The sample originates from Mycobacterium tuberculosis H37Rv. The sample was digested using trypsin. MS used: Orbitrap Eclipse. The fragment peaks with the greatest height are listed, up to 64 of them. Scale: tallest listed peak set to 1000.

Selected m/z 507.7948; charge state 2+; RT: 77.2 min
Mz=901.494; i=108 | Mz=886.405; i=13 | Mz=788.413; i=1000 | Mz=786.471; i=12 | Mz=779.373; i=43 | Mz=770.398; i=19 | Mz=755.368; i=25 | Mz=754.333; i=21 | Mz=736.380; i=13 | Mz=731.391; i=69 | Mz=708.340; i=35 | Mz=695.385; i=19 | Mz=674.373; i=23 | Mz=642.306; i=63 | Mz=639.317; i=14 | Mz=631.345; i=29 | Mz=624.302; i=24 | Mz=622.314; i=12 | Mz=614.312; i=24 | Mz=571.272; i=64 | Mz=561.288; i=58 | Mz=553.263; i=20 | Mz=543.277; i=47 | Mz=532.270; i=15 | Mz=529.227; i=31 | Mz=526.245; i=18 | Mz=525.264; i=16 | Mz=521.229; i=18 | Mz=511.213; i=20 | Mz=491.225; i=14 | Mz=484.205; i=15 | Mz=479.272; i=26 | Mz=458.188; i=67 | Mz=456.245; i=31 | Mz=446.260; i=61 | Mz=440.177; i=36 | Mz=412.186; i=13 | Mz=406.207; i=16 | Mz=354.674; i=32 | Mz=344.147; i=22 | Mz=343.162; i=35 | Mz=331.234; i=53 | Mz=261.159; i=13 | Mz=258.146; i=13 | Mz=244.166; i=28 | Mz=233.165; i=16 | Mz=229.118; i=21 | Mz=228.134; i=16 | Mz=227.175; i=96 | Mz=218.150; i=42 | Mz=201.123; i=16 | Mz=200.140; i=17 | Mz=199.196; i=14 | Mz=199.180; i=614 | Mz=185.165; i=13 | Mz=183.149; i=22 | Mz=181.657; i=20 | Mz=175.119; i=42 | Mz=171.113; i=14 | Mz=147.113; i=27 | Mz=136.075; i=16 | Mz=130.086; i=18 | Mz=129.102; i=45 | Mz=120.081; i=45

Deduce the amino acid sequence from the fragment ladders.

For precursor m/z 507.7948 and charge 2+: neutral mass 1013.575 Da.

y ions: C-terminus first, starting mass water plus a proton (19.018):
y1 147.113: +128.095 = K
y2 218.150: +71.037 = A
y3 331.234: +113.084 = L/I
y4 446.260: +115.026 = D
y5 561.288: +115.028 = D
y6 674.373: +113.085 = L/I
y7 731.391: +57.018 = G
y8 788.413: +57.022 = G
y9 901.494: +113.081 = L/I
What is left from the last y ion to MH+: 113.09 = L/I

The match is the peptide LIGGLDDLAK. Its calculated mass is 1013.576 Da. Telling L from I takes more than these masses.

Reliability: very high, 99%
Fragment ions: y8 (788.413), a2 (199.180), y9 (901.494), b2 (227.175), y7 (731.391), y4 (446.260), y5 (561.288), y3 (331.234), y5-H2O (543.277), y1-H2O (129.102), y2 (218.150), internal GGLD (343.162), y1 (147.113), y6 (674.373), internal LDD (344.147), internal LD (229.118), y8-H2O (770.398), y1-NH3 (130.086), y2-H2O (200.140), y2-NH3 (201.123), internal IGG (228.134), internal IG (171.113)